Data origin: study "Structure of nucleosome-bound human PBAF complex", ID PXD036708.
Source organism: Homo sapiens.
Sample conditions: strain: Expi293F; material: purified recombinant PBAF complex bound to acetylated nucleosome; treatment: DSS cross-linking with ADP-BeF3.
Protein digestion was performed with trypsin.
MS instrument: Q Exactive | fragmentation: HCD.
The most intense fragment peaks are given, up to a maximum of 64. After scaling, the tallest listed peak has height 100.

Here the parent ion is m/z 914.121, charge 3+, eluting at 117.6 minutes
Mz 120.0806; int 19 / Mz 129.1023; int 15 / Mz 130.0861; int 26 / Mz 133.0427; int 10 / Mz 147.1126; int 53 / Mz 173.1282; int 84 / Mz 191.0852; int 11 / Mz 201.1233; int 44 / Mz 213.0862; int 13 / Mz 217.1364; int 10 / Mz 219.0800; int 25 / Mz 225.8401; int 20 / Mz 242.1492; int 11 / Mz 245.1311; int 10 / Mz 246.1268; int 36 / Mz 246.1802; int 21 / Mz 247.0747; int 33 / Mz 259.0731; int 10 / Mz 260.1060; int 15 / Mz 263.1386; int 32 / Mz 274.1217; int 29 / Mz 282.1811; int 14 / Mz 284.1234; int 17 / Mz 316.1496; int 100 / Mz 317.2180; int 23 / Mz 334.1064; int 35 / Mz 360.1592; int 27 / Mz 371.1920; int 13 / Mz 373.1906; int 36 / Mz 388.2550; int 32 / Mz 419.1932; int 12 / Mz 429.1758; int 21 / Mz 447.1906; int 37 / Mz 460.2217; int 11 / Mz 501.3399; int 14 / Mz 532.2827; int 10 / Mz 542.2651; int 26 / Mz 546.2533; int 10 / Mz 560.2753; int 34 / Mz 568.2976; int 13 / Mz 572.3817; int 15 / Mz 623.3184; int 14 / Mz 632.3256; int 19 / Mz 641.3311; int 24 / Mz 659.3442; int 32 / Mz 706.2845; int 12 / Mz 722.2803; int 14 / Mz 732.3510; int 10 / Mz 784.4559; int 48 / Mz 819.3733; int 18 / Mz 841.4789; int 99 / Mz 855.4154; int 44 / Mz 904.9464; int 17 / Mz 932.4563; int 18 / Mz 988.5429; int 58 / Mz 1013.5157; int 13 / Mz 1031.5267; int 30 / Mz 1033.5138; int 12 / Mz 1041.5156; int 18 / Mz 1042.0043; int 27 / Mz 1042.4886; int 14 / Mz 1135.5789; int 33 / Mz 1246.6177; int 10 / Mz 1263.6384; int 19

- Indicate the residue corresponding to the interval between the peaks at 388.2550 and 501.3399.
  Observed 113.0849, residue mass 113.0841, matched to leucine or isoleucine (L/I).

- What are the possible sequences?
  SIDMLVC(+57.02)LVSMDIQM(+15.99)FGPDALAAVK
ID confidence: 99%

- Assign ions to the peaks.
    120.0806 imm(F)
  129.1023 y1-H2O
  130.0861 y1-NH3
  133.0427 imm(C(cam))
  147.1126 y1
  173.1282 a2
  191.0852 int(SM-CO)
  201.1233 b2
  213.0862 int(PD)
  217.1364 int(ML-CO)
  219.0800 int(SM)
  242.1492 int(IQ)
  245.1311 int(ML)
  246.1268 int(C(+57.02)L-CO)
  246.1802 y2
  247.0747 int(DM)
  260.1060 int(VC(+57.02))
  274.1217 int(C(+57.02)L)
  284.1234 int(PDA)
  316.1496 b3
  317.2180 y3
  334.1064 int(SMD)
  360.1592 int(IDM)
  371.1920 int(DALA)
  373.1906 int(LVC(+57.02))
  388.2550 y4
  419.1932 a4
  429.1758 b4-H2O
  447.1906 b4
  460.2217 int(C(+57.02)LVS)
  501.3399 y5
  532.2827 a5
  542.2651 b5-H2O
  560.2753 b5
  568.2976 y11++
  572.3817 y6
  623.3184 y12-H2O++
  632.3256 y12++
  641.3311 b6-H2O
  659.3442 b6
  784.4559 y8
  819.3733 b7
  841.4789 y9
  855.4154 y16++
  904.9464 y17++
  932.4563 b8
  988.5429 y10
  1013.5157 b9-H2O
  1031.5267 b9
  1041.5156 y19++
  1135.5789 y11
  1246.6177 y12-NH3
  1263.6384 y12

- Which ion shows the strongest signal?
  m/z 316.1496 is assigned as b3, that is, the first 3 residues (SID), charge 1+.